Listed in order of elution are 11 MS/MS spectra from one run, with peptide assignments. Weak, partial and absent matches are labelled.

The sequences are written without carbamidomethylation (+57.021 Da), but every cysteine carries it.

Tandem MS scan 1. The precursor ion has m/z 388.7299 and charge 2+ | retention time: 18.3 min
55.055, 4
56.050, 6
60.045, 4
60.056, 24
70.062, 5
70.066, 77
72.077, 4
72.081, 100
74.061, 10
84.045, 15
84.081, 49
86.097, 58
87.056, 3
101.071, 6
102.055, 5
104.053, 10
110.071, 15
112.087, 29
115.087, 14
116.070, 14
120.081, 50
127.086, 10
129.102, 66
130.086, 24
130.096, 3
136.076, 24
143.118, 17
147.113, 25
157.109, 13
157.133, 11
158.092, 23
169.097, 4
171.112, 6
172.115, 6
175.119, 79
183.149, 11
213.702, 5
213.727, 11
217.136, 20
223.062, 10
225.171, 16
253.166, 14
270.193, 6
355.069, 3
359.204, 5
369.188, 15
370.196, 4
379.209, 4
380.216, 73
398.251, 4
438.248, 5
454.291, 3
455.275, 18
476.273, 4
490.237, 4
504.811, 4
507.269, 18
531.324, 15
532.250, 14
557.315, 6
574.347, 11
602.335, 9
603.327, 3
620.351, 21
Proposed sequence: no confident match

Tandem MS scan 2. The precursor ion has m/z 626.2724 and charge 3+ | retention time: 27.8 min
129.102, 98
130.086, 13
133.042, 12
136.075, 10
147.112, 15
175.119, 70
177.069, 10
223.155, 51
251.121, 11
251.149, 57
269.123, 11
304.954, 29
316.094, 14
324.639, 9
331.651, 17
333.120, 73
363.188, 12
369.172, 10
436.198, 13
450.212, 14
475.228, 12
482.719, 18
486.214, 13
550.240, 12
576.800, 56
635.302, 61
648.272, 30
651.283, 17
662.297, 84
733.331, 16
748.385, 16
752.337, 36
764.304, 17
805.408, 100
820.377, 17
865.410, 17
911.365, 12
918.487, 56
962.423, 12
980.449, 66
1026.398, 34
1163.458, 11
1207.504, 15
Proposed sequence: no confident match

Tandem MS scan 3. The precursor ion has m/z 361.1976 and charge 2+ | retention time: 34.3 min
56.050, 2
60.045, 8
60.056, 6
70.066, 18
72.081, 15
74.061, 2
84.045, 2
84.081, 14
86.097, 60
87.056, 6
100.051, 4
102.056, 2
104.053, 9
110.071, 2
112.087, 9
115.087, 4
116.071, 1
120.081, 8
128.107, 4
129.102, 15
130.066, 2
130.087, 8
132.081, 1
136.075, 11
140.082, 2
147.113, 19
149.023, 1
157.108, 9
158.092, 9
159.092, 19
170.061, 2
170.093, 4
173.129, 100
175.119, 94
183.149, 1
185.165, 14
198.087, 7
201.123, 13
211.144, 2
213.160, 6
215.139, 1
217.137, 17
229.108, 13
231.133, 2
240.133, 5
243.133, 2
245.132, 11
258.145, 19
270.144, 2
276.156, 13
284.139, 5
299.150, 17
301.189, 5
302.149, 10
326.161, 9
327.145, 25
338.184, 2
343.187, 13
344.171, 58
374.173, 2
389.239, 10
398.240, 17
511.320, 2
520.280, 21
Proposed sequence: unknown

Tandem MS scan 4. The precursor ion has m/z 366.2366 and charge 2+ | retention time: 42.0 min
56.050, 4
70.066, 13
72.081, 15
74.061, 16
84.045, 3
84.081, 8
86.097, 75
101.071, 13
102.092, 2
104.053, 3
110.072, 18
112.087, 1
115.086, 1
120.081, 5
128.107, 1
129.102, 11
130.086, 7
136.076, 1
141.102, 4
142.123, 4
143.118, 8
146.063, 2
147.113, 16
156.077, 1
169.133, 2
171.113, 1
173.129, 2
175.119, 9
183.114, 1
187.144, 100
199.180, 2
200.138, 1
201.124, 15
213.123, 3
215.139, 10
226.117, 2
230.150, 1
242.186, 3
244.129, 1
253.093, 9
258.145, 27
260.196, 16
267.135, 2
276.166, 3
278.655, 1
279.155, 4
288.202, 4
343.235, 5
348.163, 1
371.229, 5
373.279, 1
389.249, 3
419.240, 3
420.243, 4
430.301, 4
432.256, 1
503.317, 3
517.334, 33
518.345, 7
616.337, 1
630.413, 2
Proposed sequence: TLSGLIK
Estimated confidence: about even
Lower-ranked matches: TLSGLLK (about even)
The I/L forms fit the peaks equally well.
Peak assignments (top candidate):
ion	m/z
a1	74.061
imm(K-NH3)	84.081
imm(L/I)	86.097
y1-H2O	129.102
y1-NH3	130.086
internal GL-CO	143.118
y1	147.113
internal GL	171.113
internal LS-CO	173.129
internal LS-H2O	183.114
a2	187.144
internal LS	201.124
b2	215.139
y2-H2O	242.186
internal LSG	258.145
y2	260.196
internal LSGL	371.229
y3	373.279
y4	430.301
y5	517.334
y6	630.413

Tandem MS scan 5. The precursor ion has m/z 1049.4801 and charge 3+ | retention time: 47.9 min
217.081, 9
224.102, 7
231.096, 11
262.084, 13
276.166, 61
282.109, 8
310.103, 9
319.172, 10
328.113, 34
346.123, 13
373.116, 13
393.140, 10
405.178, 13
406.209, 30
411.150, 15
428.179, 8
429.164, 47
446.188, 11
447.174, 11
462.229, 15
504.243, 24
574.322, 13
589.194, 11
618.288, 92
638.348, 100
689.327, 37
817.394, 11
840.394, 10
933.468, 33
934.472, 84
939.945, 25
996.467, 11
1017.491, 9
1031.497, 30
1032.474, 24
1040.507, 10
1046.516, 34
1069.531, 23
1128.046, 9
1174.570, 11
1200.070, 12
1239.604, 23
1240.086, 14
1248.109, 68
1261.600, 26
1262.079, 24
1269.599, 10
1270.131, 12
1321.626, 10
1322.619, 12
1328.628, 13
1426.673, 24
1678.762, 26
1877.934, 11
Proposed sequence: no peptide assigned

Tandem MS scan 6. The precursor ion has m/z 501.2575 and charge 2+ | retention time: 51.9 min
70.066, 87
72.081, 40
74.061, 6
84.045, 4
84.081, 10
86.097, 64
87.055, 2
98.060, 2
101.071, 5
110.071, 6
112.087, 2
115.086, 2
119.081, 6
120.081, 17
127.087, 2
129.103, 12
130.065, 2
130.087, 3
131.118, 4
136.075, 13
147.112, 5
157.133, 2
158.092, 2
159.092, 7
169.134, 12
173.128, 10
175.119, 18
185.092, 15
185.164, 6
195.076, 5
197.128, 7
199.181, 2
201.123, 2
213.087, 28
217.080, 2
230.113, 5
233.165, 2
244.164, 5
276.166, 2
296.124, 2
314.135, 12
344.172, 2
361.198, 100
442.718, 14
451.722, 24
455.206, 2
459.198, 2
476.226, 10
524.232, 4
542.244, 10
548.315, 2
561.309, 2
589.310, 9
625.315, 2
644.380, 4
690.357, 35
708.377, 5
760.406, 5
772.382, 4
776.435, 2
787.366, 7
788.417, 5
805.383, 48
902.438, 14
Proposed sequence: VPDERTER
Estimated confidence: about even
Lower-ranked matches: none
Peak assignments:
ion	m/z
imm(P)	70.066
imm(V)	72.081
imm(T)	74.061
imm(E-H2O)	84.045
imm(R-NH3)	112.087
y1-NH3	158.092
a2	169.134
y1	175.119
internal PD-CO	185.092
b2	197.128
internal PD	213.087
y7-H2O²⁺	442.718
y7²⁺	451.722
y4	561.309
y5	690.357
y6-H2O	787.366
y6	805.383
y7	902.438

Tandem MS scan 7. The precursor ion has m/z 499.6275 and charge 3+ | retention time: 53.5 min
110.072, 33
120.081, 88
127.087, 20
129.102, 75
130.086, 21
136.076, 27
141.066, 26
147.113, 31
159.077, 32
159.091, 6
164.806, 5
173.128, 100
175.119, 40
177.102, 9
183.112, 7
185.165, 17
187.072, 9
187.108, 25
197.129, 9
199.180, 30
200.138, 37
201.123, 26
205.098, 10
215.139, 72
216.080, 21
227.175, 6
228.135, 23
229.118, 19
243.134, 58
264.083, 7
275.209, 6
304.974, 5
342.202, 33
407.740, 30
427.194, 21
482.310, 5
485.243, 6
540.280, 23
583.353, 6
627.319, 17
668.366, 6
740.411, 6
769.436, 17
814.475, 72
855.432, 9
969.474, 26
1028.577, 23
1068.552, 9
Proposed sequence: LELLDVPNSQIKK
Estimated confidence: highly likely
Lower-ranked matches: none
Peak assignments:
ion	m/z
y1-H2O	129.102
y1-NH3	130.086
y1	147.113
a2	215.139
b2	243.134
y2	275.209
internal LLD	342.202
y7²⁺	407.740
internal PNSQ	427.194
internal PNSQI	540.280
y7	814.475
y9	1028.577

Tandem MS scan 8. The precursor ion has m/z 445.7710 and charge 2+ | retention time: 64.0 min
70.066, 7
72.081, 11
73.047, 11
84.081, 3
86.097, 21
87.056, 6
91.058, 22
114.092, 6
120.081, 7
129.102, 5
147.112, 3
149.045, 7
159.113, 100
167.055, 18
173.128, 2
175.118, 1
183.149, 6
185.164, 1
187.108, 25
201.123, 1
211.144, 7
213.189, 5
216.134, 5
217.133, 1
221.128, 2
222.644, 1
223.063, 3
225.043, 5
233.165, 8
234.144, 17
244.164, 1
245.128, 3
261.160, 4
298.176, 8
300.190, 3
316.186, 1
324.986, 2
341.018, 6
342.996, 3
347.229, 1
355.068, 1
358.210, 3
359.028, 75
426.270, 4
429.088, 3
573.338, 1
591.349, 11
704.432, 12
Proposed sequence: SVLFPLSK
Estimated confidence: highly likely
Lower-ranked matches: none
Peak assignments:
ion	m/z
imm(P)	70.066
imm(V)	72.081
imm(K-NH3)	84.081
imm(L/I)	86.097
imm(F)	120.081
y1-H2O	129.102
y1	147.112
a2	159.113
internal LS-CO	173.128
internal PL-CO	183.149
b2	187.108
internal LS	201.123
internal PL	211.144
y2-H2O	216.134
internal FP-CO	217.133
y4²⁺	222.644
internal LF-CO	233.165
y2	234.144
internal FP	245.128
internal LF	261.160
internal PLS	298.176
b3	300.190
y3	347.229
internal LFP	358.210
y4-H2O	426.270
y5-H2O	573.338
y5	591.349
y6	704.432

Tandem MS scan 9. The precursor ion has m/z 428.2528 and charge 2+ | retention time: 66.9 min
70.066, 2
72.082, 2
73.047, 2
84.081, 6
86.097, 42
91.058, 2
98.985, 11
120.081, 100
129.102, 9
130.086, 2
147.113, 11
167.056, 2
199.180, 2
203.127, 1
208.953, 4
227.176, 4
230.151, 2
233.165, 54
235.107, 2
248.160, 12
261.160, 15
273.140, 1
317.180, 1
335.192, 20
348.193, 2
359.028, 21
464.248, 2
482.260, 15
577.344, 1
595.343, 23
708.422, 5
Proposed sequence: FLIFSTK
Estimated confidence: almost certain
Lower-ranked matches: none
Peak assignments:
ion	m/z
imm(K-NH3)	84.081
imm(L/I)	86.097
imm(F)	120.081
y1-H2O	129.102
y1-NH3	130.086
y1	147.113
internal LI-CO	199.180
internal LI	227.176
y2-H2O	230.151
a2	233.165
internal FS	235.107
y2	248.160
b2	261.160
y3-H2O	317.180
y3	335.192
internal IFS	348.193
y4-H2O	464.248
y4	482.260
y5	595.343
y6	708.422

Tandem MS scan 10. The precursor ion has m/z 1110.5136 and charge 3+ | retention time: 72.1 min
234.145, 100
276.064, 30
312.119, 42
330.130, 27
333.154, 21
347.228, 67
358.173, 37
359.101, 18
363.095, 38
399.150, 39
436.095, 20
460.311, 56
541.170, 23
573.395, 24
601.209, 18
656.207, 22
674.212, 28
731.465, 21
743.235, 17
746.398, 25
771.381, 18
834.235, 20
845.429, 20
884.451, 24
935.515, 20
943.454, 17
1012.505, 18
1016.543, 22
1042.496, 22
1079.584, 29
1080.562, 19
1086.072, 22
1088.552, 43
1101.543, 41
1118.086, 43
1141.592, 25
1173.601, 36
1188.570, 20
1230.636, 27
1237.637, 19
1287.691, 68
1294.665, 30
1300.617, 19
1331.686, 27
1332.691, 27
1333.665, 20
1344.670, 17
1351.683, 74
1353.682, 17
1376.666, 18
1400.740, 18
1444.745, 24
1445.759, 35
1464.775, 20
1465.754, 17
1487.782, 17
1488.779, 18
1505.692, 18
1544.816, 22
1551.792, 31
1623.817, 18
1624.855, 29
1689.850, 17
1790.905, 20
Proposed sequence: no reliable match

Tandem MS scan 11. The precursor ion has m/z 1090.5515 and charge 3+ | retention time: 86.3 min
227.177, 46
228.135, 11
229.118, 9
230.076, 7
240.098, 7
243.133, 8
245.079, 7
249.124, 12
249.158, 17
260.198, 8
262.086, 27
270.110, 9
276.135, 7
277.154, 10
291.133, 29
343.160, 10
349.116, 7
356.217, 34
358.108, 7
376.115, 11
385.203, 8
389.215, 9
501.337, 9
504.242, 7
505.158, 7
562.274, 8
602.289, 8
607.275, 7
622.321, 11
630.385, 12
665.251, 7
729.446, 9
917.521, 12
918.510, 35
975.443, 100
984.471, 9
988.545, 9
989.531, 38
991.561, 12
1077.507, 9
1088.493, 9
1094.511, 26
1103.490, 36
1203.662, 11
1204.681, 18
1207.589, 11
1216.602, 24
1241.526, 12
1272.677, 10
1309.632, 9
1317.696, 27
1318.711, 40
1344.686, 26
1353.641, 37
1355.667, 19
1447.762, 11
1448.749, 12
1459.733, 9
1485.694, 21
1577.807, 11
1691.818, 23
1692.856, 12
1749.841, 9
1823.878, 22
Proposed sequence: unidentified

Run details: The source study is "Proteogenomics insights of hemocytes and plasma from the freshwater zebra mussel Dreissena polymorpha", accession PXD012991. The sample derives from Dreissena polymorpha. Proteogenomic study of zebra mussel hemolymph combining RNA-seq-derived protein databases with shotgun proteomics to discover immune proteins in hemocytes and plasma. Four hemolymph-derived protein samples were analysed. The peptides come from proteins digested with trypsin. Mass spectrometer: Q Exactive.